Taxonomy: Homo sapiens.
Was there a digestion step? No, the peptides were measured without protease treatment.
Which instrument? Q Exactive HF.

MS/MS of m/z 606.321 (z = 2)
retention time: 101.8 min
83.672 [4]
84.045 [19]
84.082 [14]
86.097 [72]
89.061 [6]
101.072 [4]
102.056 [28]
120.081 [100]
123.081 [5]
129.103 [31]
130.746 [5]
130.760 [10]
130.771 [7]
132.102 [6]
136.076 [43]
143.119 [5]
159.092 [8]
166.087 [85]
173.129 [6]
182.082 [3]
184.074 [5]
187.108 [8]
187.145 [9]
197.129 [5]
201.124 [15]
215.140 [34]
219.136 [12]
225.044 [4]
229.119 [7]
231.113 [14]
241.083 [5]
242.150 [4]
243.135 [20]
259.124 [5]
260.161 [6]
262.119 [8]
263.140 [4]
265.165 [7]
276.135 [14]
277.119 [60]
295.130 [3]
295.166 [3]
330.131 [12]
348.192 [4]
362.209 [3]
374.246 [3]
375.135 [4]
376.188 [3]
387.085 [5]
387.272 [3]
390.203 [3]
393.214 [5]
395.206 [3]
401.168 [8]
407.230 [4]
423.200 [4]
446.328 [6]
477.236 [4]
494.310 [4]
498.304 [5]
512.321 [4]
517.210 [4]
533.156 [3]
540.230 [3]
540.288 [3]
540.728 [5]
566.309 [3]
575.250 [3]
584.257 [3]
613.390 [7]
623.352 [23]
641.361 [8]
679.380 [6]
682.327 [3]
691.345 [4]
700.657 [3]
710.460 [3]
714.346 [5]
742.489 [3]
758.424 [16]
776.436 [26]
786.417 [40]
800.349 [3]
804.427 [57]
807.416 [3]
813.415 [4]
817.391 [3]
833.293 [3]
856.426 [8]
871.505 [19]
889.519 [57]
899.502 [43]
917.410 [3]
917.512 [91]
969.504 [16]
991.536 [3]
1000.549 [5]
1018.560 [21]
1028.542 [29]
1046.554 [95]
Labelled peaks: 166.087 (y1 +F), 295.130 (y2 +E), 856.426 (y6), 969.504 (y7 +I), 243.135 (b2 +EL), 512.321 (b4 +IR), 641.361 (b5 +E), 804.427 (b6 +Y), 917.512 (b7 +L), 1046.554 (b8 +E), 277.119 (y2-H2O), 390.203 (y3-H2O), 494.310 (b4-H2O), 623.352 (b5-H2O), 786.417 (b6-H2O), 899.502 (b7-H2O), 1028.542 (b8-H2O), 102.056 (a1), 215.140 (a2), 776.436 (a6), 889.519 (a7), 1018.560 (a8), 84.045 (E-H2O immonium), 86.097 (L/I immonium), 120.081 (F immonium), 136.076 (Y immonium)
Peptide candidates:
  ELIREYLEF | confident, 99%
Mods: none | Calculated mass: 1210.6234 Da | Intensity explained: 69% | Bond coverage: 7 of 8 | Taxon: Homo sapiens